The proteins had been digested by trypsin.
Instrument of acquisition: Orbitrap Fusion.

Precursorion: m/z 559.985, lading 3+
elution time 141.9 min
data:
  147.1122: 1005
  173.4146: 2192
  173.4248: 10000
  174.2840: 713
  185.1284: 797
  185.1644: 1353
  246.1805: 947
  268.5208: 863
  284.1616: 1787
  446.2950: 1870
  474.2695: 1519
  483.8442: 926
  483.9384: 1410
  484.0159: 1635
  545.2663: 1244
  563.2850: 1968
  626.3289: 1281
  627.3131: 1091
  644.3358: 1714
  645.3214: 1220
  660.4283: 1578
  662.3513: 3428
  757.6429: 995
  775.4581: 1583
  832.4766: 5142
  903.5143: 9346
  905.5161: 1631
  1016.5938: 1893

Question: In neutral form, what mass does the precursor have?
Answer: The value is 1676.933 Da, the product of (m/z − 1.00728) and 3.

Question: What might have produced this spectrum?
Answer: STLFNVIAGDTISIVK
Chance of being right: 99%

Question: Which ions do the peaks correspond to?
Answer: y1 147.1122; int(IA) 185.1284; y2 246.1805; b3-H2O 284.1616; y4 446.2950; int(LFNV) 474.2695; b5-H2O 545.2663; b5 563.2850; b6-H2O 644.3358; b6-NH3 645.3214; y6 660.4283; b6 662.3513; y7 775.4581; y8 832.4766; y9 903.5143; y10 1016.5938

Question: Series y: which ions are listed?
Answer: y1, y2, y4, y6, y7, y8, y9 and y10.

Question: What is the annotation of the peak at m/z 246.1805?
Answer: What appears at m/z 246.1805 is y2, namely the last 2 residues (VK), charge 1+.